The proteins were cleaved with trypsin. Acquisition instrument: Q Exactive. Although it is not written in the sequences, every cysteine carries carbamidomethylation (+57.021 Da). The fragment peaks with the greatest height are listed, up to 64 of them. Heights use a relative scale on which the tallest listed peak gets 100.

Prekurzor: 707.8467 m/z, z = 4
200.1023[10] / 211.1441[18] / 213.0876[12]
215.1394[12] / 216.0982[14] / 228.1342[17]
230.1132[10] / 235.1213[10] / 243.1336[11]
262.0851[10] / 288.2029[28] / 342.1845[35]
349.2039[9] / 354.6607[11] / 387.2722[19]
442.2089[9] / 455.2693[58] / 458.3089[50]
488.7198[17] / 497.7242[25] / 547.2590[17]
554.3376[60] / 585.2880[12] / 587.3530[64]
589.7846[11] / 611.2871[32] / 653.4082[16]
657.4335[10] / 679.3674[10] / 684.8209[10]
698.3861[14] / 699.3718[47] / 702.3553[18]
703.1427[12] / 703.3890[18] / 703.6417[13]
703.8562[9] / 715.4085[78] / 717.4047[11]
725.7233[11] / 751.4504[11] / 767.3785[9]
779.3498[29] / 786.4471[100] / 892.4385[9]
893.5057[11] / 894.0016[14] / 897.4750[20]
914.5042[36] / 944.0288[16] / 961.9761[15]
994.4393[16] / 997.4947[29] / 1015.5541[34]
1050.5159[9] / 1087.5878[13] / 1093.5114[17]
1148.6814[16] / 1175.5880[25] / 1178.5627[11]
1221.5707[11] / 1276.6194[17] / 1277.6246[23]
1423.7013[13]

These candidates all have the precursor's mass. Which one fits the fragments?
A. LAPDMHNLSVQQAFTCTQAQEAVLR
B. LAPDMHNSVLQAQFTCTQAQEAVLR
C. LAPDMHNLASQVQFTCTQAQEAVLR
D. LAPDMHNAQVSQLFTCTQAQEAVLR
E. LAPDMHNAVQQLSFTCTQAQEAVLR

Answer: C (LAPDMHNLASQVQFTCTQAQEAVLR). Ion matches (b and y): 14 for A, 14 for B, 18 for C, 13 for D and 13 for E.

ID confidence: 90%
Peak annotations: 288.2029 (y2), 387.2722 (y3), 458.3089 (y4), 587.3530 (y5), 715.4085 (y6), 786.4471 (y7), 914.5042 (y8), 1015.5541 (y9), 1175.5880 (y10), 1276.6194 (y11), 1423.7013 (y12), 779.3498 (b7), 892.4385 (b8), 1050.5159 (b10), 1178.5627 (b11), 589.7846 (b11^2+), 1277.6246 (b12), 1221.5707 (b22^2+), 698.3861 (y6-NH3), 349.2039 (y6-H2O^2+), 897.4750 (y8-NH3), 767.3785 (y13-H2O^2+), 200.1023 (QA internal), 213.0876 (PD internal), 216.0982 (SQ internal), 228.1342 (NL internal), 230.1132 (TQ internal), 262.0851 (TC internal)